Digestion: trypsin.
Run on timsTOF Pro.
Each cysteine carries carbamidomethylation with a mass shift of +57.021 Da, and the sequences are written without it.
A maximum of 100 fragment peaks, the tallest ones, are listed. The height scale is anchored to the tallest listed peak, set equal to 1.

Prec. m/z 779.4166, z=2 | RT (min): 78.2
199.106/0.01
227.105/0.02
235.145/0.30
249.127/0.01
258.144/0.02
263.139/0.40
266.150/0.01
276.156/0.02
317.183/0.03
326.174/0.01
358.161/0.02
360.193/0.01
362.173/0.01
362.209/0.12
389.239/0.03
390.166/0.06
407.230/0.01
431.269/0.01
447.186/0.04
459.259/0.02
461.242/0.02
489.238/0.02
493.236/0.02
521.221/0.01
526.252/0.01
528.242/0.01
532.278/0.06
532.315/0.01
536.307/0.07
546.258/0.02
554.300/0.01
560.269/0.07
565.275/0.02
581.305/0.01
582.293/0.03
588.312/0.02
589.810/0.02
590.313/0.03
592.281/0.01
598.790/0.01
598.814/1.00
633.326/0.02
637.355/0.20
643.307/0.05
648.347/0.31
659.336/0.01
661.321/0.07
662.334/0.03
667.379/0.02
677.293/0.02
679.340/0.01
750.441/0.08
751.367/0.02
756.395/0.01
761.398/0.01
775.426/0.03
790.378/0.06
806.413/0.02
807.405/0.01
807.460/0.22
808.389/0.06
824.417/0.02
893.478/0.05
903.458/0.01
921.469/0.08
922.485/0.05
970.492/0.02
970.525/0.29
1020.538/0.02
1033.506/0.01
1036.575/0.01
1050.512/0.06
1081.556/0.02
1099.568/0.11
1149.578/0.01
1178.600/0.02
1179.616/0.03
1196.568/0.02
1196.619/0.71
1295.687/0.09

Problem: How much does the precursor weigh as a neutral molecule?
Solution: 1556.819 Da. Working: subtract the proton mass 1.00728 from the m/z, then multiply by 2.

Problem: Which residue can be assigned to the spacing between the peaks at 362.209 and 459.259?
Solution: The separation is 97.050, consistent with proline (P) at residue mass 97.053.

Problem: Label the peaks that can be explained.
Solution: y10(2+) 598.814 | y10 1196.619 | b2 263.139 | y11(2+) 648.347 | a2 235.145 | y8 970.525 | y7 807.460 | y5 637.355 | b3 362.209 | y9 1099.568 | y11 1295.687 | y6 750.441 | b8 921.469 | y4 536.307 | int. PEYGLT 661.321 | int. PEYGL 560.269 | b7 808.389 | int. PEY 390.166 | b7-18 790.378 | a8 893.478 | int. PEYG 447.186 | y3 389.239 | b6 751.367 | y9-18 1081.556 | y10-18(2+) 589.810 | int. VPEY 489.238 | y10-18 1178.600 | b4 459.259 | y2 276.156 | y2-18 258.144 | int. VPE 326.174 | b8-18 903.458

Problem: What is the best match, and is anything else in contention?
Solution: YVVPEYGLTFLEK (near certain)
Likely interfering peptide: IEDYIFLADTIDK, charge 2, m/z 778.40; its peaks: b3 358.161 | b4 521.221 | y6 662.334 | y8 922.485